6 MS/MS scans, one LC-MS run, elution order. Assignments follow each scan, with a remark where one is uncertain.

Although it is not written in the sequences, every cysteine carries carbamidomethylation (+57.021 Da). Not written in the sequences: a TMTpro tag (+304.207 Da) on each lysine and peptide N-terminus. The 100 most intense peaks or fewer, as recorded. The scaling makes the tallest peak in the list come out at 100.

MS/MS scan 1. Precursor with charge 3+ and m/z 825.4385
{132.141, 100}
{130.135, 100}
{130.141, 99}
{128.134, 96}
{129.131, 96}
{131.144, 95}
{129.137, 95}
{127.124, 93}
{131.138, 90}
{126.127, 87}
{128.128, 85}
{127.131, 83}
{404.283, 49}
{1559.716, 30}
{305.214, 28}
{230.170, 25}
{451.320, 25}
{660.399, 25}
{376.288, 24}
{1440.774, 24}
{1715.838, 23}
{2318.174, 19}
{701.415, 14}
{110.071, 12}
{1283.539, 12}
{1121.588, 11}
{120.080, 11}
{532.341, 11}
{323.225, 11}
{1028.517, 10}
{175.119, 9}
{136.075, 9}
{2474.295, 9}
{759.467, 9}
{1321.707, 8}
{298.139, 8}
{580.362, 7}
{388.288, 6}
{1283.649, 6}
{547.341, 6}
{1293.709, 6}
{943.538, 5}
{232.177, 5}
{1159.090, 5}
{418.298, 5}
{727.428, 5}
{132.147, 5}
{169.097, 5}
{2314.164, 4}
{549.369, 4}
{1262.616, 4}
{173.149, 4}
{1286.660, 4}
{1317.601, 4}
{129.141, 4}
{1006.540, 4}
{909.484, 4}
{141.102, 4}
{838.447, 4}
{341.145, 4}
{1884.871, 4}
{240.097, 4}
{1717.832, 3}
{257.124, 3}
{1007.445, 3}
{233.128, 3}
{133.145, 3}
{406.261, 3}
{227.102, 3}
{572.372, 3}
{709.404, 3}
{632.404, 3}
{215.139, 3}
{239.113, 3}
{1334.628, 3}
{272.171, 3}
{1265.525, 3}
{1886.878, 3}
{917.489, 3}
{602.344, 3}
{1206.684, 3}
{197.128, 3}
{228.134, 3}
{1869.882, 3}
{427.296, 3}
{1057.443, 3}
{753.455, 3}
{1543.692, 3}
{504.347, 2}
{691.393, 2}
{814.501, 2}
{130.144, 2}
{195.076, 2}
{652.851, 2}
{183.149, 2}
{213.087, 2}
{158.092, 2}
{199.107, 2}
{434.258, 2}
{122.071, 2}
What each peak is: reporter ion (132.141), reporter ion (130.135), reporter ion (130.141), reporter ion (128.134), reporter ion (129.131), reporter ion (131.144), reporter ion (129.137), reporter ion (127.124), reporter ion (131.138), reporter ion (126.127), reporter ion (128.128), reporter ion (127.131), b1 (404.283), whole tag (305.214), y1 (451.320), b3 (660.399), a1 (376.288), y12 (1715.838), b7 (1121.588), Imm-F (120.080), b2 (532.341), parent (2474.295), b4 (759.467), b9 (1321.707), int PAE (298.139), y2 (580.362), a9 (1293.709), reporter ion (132.147), reporter ion (129.141), y6 (1006.540), y5 (909.484), y4 (838.447), reporter ion (133.145), y3 (709.404), a3 (632.404), a2 (504.347), y3-H2O (691.393), reporter ion (130.144)
Top candidate: VQQVPENISFPAEEEK and a sodium ion in place of a proton (+21.982 Da), position not fixed by the fragments, 90%
Protein match: Isoleucine--tRNA ligase, cytoplasmic (Iars1, Q8BU30)
Protein's organism: Mus musculus
Observed mass: 2473.294 Da

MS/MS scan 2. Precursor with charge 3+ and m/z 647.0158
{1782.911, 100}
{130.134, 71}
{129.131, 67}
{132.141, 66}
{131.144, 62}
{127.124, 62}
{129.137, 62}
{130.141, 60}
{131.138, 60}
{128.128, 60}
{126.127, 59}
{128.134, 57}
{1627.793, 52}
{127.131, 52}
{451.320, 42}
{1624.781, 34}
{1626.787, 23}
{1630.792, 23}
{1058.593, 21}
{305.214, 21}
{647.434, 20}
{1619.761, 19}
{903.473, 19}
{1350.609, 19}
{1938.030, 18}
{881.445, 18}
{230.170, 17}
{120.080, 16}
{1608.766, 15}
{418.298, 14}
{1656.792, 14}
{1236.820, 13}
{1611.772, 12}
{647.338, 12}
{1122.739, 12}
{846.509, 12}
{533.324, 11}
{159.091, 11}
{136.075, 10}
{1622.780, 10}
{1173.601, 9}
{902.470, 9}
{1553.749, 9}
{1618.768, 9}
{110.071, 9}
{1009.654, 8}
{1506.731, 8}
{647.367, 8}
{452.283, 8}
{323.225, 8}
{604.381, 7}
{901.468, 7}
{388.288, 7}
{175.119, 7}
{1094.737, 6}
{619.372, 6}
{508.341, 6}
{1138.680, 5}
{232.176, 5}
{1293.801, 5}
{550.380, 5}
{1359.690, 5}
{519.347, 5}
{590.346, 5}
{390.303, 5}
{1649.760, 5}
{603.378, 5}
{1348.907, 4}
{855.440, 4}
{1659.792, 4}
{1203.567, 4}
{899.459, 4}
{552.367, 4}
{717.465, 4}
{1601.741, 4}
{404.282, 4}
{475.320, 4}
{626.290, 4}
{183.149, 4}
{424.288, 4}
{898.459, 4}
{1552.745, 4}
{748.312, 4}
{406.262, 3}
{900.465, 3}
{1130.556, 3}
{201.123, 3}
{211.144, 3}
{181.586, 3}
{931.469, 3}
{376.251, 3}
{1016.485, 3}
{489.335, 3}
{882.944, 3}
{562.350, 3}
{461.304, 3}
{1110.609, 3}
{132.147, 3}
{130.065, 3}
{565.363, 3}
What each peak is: none
Top candidate: no reliable match
Observed mass: 1938.026 Da

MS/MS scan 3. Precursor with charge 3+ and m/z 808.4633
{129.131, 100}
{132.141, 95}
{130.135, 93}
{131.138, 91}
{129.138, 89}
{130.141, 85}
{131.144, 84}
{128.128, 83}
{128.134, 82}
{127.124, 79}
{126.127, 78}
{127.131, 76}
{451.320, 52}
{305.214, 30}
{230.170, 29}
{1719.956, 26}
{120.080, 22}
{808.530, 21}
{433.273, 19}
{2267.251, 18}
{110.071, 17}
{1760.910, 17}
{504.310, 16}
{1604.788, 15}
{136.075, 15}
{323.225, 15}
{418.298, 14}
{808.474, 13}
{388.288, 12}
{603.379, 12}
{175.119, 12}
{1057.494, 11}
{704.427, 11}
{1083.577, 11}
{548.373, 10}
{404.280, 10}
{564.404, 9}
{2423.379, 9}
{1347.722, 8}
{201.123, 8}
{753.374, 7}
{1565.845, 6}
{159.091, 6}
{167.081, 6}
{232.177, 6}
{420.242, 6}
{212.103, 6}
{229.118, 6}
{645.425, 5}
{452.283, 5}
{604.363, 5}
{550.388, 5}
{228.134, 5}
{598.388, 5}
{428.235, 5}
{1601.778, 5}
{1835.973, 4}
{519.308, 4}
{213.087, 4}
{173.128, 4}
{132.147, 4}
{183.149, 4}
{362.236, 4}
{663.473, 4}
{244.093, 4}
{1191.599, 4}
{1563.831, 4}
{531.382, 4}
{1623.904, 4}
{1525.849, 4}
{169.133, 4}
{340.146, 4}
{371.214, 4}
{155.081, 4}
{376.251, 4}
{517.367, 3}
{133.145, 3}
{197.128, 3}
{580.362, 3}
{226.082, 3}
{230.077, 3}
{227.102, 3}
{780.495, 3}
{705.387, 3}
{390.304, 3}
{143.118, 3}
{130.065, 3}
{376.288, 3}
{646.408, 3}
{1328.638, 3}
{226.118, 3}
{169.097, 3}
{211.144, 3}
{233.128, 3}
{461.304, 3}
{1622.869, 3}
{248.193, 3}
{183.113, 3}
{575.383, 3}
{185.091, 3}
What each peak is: reporter ion (129.131), reporter ion (132.141), reporter ion (130.135), reporter ion (131.138), reporter ion (129.138), reporter ion (130.141), reporter ion (131.144), reporter ion (128.128), reporter ion (128.134), reporter ion (127.124), reporter ion (126.127), reporter ion (127.131), y1 (451.320), whole tag (305.214), y13 (1719.956), b1 (433.273), b14 (1760.910), b2 (504.310), b3 (603.379), b4 (704.427), parent (2423.379), b10 (1347.722), y2 (550.388), reporter ion (132.147), y3 (663.473), y11 (1525.849), reporter ion (133.145), a3 (575.383)
Top candidate: QAVTPPGLQEAINDLVK plus a sodium ion in place of a proton (+21.982 Da), site not determined, 90%
Protein match: Phosphoacetylglucosamine mutase (Pgm3, Q9CYR6)
Protein's organism: Mus musculus
Observed mass: 2422.368 Da

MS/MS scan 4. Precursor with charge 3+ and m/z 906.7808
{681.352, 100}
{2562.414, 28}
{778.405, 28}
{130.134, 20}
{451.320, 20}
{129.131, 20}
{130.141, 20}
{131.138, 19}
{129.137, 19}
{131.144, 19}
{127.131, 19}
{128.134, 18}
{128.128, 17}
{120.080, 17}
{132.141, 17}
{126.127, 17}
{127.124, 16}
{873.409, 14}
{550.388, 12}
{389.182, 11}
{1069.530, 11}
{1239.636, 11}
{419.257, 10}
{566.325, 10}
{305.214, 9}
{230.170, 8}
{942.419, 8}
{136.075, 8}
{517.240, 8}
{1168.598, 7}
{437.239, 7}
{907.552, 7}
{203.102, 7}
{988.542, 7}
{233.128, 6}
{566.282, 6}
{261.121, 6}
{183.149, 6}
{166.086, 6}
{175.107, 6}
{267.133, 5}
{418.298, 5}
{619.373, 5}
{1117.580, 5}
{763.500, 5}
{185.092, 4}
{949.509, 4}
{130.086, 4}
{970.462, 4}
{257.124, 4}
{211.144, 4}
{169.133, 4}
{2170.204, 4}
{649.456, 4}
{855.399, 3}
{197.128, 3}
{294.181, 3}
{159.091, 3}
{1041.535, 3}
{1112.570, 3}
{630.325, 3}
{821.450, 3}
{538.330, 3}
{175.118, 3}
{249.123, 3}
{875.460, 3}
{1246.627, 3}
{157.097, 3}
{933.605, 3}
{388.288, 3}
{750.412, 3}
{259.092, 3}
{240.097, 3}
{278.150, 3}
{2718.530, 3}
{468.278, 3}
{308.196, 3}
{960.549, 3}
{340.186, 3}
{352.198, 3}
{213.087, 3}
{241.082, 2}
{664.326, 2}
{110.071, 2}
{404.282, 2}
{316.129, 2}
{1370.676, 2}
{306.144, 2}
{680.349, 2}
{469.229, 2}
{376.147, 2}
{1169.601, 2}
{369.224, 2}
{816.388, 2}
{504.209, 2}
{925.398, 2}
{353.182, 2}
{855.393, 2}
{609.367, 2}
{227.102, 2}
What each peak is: b3 (681.352), b4 (778.405), reporter ion (130.134), reporter ion (129.131), reporter ion (130.141), reporter ion (131.138), reporter ion (129.137), reporter ion (131.144), reporter ion (127.131), reporter ion (128.134), reporter ion (128.128), Imm-F (120.080), reporter ion (132.141), reporter ion (126.127), reporter ion (127.124), int PYQ (389.182), b1 (419.257), b2 (566.325), whole tag (305.214), Imm-Y (136.075), int PYQQ (517.240), int PPIE (437.239), b6 (988.542), int PPIEE (566.282), y1 (166.086), y2 (267.133), b7 (1117.580), int PYQQL (630.325), a2 (538.330), y2-H2O (249.123), b5 (875.460), b8 (1246.627), a4 (750.412), int PPI (308.196), a6 (960.549), int PIE (340.186), b3-NH3 (664.326), int PIEE (469.229), int DPY (376.147), int DPYQ (504.209)
Top candidate: NFDPPIEEFNDPYQQLVTTF, 99%
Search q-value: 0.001
Protein match: Prenylcysteine oxidase 1 (Pcyox1, Q9CQF9)
Protein's organism: Mus musculus
Observed mass: 2717.321 Da
Order taken from the database: F9-T18

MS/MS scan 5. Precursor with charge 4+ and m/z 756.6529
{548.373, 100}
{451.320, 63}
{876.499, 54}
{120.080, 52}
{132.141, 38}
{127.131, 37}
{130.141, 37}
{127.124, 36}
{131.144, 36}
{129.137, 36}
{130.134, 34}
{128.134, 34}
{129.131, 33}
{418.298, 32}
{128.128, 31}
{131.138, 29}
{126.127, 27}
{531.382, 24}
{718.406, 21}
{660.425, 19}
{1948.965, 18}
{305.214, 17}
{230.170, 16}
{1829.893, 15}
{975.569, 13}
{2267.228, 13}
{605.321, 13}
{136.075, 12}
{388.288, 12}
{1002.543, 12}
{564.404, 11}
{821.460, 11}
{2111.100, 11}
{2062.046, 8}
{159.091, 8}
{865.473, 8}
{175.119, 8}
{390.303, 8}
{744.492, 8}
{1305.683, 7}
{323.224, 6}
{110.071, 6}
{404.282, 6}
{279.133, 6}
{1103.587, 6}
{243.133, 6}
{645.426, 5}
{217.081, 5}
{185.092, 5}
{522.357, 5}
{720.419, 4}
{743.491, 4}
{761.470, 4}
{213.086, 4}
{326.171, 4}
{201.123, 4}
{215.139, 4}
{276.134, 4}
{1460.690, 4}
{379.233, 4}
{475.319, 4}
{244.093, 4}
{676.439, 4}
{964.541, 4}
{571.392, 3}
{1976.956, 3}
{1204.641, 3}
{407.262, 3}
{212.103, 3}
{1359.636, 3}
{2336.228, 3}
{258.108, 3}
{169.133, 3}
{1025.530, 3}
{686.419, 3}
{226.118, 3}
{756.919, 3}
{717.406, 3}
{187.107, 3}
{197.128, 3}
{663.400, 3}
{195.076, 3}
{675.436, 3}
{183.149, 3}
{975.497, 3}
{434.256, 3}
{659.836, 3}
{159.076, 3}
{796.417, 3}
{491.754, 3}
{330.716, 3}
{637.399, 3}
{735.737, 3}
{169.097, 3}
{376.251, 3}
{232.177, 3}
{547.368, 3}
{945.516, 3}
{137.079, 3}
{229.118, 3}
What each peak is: y2 (548.373), y1 (451.320), b5 (876.499), Imm-F (120.080), reporter ion (132.141), reporter ion (127.131), reporter ion (130.141), reporter ion (127.124), reporter ion (131.144), reporter ion (129.137), reporter ion (130.134), reporter ion (128.134), reporter ion (129.131), b1 (418.298), reporter ion (128.128), reporter ion (131.138), reporter ion (126.127), b2 (531.382), b3 (660.425), a14 (1948.965), whole tag (305.214), b13 (1829.893), b6 (975.569), a1 (390.303), int LE (243.133), int TD (217.081), int DP-CO (185.092), y4 (720.419), b4 (761.470), int DP (213.086), int IT (215.139), int FQ (276.134), b10 (1460.690), b14 (1976.956), y10-NH3^2 (717.406), int IT-H2O (197.128), y3 (663.400), int TG (159.076)
Top candidate: ILETDVFQGDIQQFLITGDPK with a calcium ion in place of two protons (+37.947 Da); the site is not settled, 90%
Protein match: Collagen alpha-1(XI) chain (Col11a1, Q61245)
Protein's organism: Mus musculus
Observed mass: 3022.582 Da

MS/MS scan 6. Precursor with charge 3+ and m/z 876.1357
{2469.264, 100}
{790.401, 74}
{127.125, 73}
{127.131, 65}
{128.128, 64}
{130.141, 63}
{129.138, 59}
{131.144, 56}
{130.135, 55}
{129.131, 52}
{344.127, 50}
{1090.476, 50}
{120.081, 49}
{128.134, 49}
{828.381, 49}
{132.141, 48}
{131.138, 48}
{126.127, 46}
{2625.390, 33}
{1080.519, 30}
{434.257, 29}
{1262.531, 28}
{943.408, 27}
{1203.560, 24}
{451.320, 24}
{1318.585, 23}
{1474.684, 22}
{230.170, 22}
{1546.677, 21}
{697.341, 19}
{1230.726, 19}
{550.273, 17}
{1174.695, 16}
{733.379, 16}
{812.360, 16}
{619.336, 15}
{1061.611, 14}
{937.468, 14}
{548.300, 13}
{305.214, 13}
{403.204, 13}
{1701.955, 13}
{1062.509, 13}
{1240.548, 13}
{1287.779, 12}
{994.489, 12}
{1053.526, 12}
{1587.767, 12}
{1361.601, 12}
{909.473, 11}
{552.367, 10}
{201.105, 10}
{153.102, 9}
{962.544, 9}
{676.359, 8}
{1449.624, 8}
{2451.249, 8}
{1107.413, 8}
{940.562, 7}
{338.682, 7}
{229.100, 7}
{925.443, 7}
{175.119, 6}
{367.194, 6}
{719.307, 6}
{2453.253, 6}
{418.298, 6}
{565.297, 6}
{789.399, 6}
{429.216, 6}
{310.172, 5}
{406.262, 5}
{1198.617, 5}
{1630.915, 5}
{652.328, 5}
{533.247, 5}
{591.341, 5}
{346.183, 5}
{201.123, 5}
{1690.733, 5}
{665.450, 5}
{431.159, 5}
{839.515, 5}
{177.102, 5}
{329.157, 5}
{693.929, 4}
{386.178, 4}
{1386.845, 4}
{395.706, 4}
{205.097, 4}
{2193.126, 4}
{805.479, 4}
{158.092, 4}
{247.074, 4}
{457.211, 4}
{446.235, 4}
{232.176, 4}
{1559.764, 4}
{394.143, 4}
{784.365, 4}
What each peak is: none
Top candidate: unassigned
Observed mass: 2625.385 Da

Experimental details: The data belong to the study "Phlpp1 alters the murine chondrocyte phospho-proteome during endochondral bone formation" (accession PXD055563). The origin of the sample is Mus musculus. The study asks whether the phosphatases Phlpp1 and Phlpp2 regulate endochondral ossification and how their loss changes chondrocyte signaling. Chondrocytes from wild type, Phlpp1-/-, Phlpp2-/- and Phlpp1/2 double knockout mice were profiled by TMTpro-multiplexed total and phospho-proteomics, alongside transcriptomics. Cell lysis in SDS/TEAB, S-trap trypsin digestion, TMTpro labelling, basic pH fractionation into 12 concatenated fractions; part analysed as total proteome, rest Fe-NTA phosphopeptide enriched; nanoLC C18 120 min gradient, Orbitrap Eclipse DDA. The sample: material: chondrocytes; extract: total protein (unenriched); fraction: 08. For digestion, trypsin was used.